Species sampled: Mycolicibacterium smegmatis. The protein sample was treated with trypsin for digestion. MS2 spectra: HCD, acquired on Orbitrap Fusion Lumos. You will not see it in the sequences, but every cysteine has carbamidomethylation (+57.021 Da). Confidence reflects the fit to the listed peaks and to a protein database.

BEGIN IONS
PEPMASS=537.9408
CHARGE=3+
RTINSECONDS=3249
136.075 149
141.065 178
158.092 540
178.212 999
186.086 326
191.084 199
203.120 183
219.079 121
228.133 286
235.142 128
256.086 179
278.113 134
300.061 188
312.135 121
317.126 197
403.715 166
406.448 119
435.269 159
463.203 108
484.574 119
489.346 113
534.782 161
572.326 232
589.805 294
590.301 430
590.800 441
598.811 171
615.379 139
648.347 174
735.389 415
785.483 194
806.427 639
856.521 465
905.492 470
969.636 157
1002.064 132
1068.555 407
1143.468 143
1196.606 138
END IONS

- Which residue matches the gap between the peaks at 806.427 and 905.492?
  Subtraction gives 99.065, which matches the residue mass of valine (V) (99.068).

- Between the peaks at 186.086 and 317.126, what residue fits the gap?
  The difference is 131.040, which corresponds to methionine (M), residue mass 131.040.

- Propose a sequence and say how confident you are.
  NAMVQYVAYHLFR (confidence 0.99)

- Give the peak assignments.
  136.075,imm. Y
158.092,a2+
186.086,b2+
228.133,internal VQ
317.126,b3+
403.715,y6++
435.269,y3+
534.782,y8++
572.326,y4+
590.301,y9-NH3++
590.800,y9-NH3++ iso1
598.811,y9++
648.347,y10++
735.389,y5+
806.427,y6+
905.492,y7+
1068.555,y8+
1196.606,y9+

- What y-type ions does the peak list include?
  y3, y4, y5, y6, y7, y8, y9 and y10.

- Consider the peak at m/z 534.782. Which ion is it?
  m/z 534.782 represents y8++, namely the last 8 residues (YVAYHLFR), charge 2+.

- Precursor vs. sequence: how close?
  The m/z should be 537.9415 in theory, so the error is -1.4 ppm.